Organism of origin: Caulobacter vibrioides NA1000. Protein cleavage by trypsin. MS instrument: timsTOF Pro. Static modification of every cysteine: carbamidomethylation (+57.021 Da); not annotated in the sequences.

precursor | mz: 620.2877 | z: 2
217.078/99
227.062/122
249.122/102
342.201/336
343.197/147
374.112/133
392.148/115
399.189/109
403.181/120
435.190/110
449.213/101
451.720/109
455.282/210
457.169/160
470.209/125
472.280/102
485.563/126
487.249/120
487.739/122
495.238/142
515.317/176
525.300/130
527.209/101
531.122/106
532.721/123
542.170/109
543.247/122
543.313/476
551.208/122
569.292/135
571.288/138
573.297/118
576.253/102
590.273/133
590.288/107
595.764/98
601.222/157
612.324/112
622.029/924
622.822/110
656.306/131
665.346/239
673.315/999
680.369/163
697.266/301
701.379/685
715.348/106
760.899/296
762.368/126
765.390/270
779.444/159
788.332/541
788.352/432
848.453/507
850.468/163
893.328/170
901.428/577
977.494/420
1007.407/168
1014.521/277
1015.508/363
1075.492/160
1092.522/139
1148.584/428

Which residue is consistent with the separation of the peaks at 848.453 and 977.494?
The residue mass of glutamate (E) is 129.043, which matches the gap of 129.041.

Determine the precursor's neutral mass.
That works out to 1238.561 Da: (m/z − 1.00728) × 2.

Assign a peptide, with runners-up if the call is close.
{"KVDTVSAFEDE": "99%"}

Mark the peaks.
ion	m/z
b7	701.379
b8	848.453
b5	543.313
b9	977.494
y6	697.266
a5	515.317
b10-17	1075.492
b3	343.197
b10	1092.522
b5-18	525.300
int DTVS	403.181
int FED	392.148
int SAFE	435.190